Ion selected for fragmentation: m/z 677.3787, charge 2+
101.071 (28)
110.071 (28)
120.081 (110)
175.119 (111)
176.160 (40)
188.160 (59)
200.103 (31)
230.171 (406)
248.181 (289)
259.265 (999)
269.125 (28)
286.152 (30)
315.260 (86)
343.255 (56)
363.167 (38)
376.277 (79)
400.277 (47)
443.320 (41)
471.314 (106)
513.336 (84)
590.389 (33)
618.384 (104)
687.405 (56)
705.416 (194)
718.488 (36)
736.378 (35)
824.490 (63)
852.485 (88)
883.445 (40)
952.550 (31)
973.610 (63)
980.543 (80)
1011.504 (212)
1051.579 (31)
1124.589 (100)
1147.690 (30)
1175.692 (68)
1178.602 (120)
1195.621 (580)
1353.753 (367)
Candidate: [TMT6plex]-LGAFSFQAQR
Conf.: 0.99
Mass error: +1.8 ppm | Matched intensity: 48% | Backbone bonds with an ion: 9 of 9 | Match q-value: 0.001 | Observed mass: 1352.743 Da | Specificity: one end was not made by the enzyme | Residues whose order the peaks leave open: none
Fragment matches:
mz,ion
175.119,y(1)
736.378,y(6)
883.445,y(7)
1011.504,y(9)
343.255,b(1)
400.277,b(2)
471.314,b(3)
618.384,b(4)
705.416,b(5)
852.485,b(6)
980.543,b(7)
1051.579,b(8)
286.152,y(2)-17
687.405,b(5)-18
315.260,a(1)
443.320,a(3)
590.389,a(4)
824.490,a(6)
952.550,a(7)
1353.753,precursor
363.167,internal SFQ
101.071,imm(Q)
120.081,imm(F)
230.171,tag ion

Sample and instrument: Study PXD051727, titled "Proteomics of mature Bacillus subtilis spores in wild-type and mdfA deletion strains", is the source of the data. The specimen is from Bacillus subtilis PY79. Conditions of this sample: strain: PY79; material: mature spores; extract: high pH reversed-phase peptide fraction; fraction: 8. The protein sample was treated with trypsin for digestion. Measured on Orbitrap Fusion.